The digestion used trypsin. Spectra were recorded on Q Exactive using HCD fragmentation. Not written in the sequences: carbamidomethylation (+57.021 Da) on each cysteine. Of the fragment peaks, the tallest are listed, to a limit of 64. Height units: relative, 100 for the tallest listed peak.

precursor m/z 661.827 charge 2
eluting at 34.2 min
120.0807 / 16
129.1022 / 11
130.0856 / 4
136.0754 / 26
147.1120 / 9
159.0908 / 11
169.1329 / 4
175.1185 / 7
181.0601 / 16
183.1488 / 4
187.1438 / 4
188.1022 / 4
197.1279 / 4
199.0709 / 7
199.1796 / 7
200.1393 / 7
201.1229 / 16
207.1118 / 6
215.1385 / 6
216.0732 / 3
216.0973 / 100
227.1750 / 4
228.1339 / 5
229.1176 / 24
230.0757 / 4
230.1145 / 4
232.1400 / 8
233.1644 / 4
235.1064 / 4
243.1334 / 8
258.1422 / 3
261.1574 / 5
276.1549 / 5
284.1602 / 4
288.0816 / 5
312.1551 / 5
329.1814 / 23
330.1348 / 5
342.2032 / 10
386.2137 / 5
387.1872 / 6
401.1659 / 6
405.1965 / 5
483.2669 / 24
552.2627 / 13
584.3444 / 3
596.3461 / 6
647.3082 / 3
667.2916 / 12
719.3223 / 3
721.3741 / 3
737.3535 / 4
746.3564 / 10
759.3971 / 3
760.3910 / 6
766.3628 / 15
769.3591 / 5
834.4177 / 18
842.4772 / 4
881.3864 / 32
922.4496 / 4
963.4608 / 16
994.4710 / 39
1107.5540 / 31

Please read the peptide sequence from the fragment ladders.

The neutral mass is 1321.639 Da for the 2+ precursor at m/z 661.827.

y ions read from the C-terminal end; the starting point is water plus a proton (19.018):
y1 147.1120: +128.0942 = K
y2 276.1549: +129.0429 = E
y3 405.1965: +129.0416 = E
y4 552.2627: +147.0662 = F
y5 667.2916: +115.0289 = D
y6 766.3628: +99.0712 = V
y7 881.3864: +115.0236 = D
y8 994.4710: +113.0846 = L/I
y9 1107.5540: +113.0830 = L/I
Delta mass, final y ion to intact peptide (MH+): 215.09 = a gap (could be N + T, or Q + S, in either order)

b ions in order from the N-terminus, measured from a proton (1.007):
b2 216.0973: +215.0900 = a gap (could be N + T, or Q + S, in either order)
b3 329.1814: +113.0841 = L/I

The steps fix (215.0900 Da)LLDVDFEEK, where a mass stands for residues that they leave open. I and L are not distinguished.

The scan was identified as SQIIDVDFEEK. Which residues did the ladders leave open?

SQ accounts for the 215.0900 gap (calc. 215.091).
Total: 1321.640 Da calculated, 1321.639 Da from the precursor.

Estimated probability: 0.99
Ions assigned: 120.0807 = imm. F | 129.1022 = y1-H2O | 130.0856 = y1-NH3 | 147.1120 = y1 | 188.1022 = a2 | 199.0709 = b2-NH3 | 199.1796 = internal II-CO | 201.1229 = internal ID-CO | 216.0973 = b2 | 227.1750 = internal II | 229.1176 = internal ID | 258.1422 = y2-H2O | 276.1549 = y2 | 312.1551 = b3-NH3 | 329.1814 = b3 | 342.2032 = internal IID | 387.1872 = y3-H2O | 405.1965 = y3 | 552.2627 = y4 | 667.2916 = y5 | 766.3628 = y6 | 881.3864 = y7 | 994.4710 = y8 | 1107.5540 = y9